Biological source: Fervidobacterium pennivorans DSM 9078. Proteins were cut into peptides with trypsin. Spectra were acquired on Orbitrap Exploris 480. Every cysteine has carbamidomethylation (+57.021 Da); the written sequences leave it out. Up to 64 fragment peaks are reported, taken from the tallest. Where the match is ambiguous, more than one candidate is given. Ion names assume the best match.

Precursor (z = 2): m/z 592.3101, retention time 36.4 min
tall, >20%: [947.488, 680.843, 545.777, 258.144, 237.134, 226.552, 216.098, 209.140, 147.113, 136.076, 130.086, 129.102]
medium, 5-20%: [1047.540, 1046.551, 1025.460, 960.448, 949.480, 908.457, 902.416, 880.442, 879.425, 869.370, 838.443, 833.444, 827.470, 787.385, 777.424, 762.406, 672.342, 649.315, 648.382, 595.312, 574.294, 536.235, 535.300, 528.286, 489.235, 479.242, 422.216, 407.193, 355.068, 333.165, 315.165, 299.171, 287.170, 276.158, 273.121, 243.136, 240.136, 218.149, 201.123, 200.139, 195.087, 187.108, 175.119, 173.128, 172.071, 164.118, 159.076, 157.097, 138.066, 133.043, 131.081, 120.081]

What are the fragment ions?
147.11: y1 +K | 276.16: y2 +Q[+0.9840] | 407.19: y3 +M | 536.24: y4 +E | 649.32: y5 +L | 762.41: y6 +I | 833.44: y7 +A | 947.49: y8 +N | 1046.55: y9 +V | 237.13: b2 +HV | 422.22: b4 +NA | 535.30: b5 +I | 648.38: b6 +L | 777.42: b7 +E | 908.46: b8 +M | 129.10: y1-H2O | 130.09: y1-NH3 | 258.14: y2-H2O | 333.17: b3-H2O | 209.14: a2 | 299.17: int. NAI

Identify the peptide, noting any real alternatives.
1. HVNAILEMQ[+0.9840]K: secure